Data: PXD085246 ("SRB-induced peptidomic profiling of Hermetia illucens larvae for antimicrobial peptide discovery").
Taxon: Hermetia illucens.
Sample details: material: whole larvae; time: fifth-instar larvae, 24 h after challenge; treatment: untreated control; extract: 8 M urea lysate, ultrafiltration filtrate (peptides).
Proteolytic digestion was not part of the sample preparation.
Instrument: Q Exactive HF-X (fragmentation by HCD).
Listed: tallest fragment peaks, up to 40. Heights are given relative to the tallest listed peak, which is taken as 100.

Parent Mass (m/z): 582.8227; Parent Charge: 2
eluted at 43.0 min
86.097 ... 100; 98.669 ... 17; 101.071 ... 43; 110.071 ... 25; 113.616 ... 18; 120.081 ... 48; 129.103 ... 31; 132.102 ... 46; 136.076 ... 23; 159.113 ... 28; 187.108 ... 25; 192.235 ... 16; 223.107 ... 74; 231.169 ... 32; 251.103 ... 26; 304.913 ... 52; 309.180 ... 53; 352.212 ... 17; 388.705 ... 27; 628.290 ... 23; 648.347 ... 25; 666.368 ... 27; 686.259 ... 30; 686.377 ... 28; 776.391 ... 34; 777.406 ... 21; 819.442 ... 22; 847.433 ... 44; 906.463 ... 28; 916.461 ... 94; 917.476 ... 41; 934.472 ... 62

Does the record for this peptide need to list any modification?
No, none.

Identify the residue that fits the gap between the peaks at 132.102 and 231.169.
Delta = 99.067; match: valine (V) (residue mass 99.068).

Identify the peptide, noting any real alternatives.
{"SYGRALQASVL": "very strong, 99%"}

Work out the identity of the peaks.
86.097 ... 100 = imm L/I; 98.669 ... 17 = none; 101.071 ... 43 = imm Q; 110.071 ... 25 = none; 113.616 ... 18 = none; 120.081 ... 48 = none; 129.103 ... 31 = none; 132.102 ... 46 = y1; 136.076 ... 23 = imm Y; 159.113 ... 28 = int SV-CO; 187.108 ... 25 = int SV; 192.235 ... 16 = none; 223.107 ... 74 = a2; 231.169 ... 32 = y2; 251.103 ... 26 = b2; 304.913 ... 52 = none; 309.180 ... 53 = none; 352.212 ... 17 = none; 388.705 ... 27 = b7^2; 628.290 ... 23 = none; 648.347 ... 25 = b6; 666.368 ... 27 = none; 686.259 ... 30 = none; 686.377 ... 28 = none; 776.391 ... 34 = b7; 777.406 ... 21 = none; 819.442 ... 22 = a8; 847.433 ... 44 = b8; 906.463 ... 28 = none; 916.461 ... 94 = b9-H2O; 917.476 ... 41 = none; 934.472 ... 62 = b9

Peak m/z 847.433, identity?
m/z 847.433 is b8: the first 8 residues (SYGRALQA), charge 1+.

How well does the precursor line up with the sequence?
With a calculated m/z of 582.8222, the error comes to +0.8 ppm.

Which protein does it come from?
Fructose-bisphosphate aldolase (HERILL_LOCUS15034, A0A7R8V4G4), residues 301 to 311.